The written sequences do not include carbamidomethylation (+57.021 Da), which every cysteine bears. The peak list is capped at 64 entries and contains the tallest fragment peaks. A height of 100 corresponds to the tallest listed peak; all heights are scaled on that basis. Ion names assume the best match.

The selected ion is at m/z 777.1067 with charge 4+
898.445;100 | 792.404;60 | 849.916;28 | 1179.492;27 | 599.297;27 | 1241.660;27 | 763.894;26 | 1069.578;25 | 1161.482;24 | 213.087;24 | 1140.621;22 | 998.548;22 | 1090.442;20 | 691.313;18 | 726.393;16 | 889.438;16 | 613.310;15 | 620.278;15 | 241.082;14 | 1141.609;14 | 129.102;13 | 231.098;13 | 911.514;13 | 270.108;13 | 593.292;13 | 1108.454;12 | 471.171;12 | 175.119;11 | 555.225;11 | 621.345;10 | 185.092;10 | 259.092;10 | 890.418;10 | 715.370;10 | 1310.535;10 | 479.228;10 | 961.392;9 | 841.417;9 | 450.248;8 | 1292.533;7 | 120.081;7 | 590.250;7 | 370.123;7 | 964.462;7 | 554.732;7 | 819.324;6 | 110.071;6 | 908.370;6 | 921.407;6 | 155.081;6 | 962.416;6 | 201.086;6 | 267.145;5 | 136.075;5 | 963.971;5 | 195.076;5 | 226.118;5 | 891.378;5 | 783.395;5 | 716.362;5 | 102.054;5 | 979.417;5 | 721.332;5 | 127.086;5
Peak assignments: 898.45: y17++ | 792.40: y15++ | 849.92: y16++ | 1179.49: b11 | 599.30: y17+++ | 1241.66: y11 | 763.89: y14++ | 1069.58: y9 | 1161.48: b11-H2O | 213.09: PD internal | 1140.62: y10 | 998.55: y8 | 1090.44: b10-H2O | 726.39: y5 | 889.44: y17-H2O++ | 613.31: y4 | 620.28: PNHAAE internal | 241.08: b2-H2O | 231.10: a2 | 911.51: y7 | 270.11: PDG internal | 1108.45: b10 | 471.17: b4-H2O | 175.12: y1 | 555.23: PDGPGM internal | 621.35: y11++ | 185.09: PD-CO internal | 259.09: b2 | 715.37: y13++ | 1310.54: b12 | 961.39: b9-H2O | 450.25: y3 | 1292.53: b12-H2O | 120.08: immonium F | 590.25: b11++ | 370.12: b3-H2O | 554.73: b10++ | 819.32: b7-H2O | 110.07: immonium H | 908.37: b8 | 155.08: GP internal | 201.09: AE internal | 136.08: immonium Y | 963.97: y18++ | 783.40: y15-H2O++ | 102.05: a1 | 979.42: b9 | 127.09: GP-CO internal
Candidate sequences:
#1 EEETPNHAAEAMPDGPGMTAASGKLYQFR, very high
Chemical formula: C132H201N37O46S2 | Theoretical neutral mass: 3104.3968 Da | Precursor error: +0.3 ppm | Share of listed intensity explained: 85% | Observed mass: 3104.398 Da | Stretches of unproven order: E3-A8, G17-M18, G23-K24, Q27-F28

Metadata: Conditions of this sample: run type: standard. Dissociation method: HCD. Origin: chemical peptide synthesis.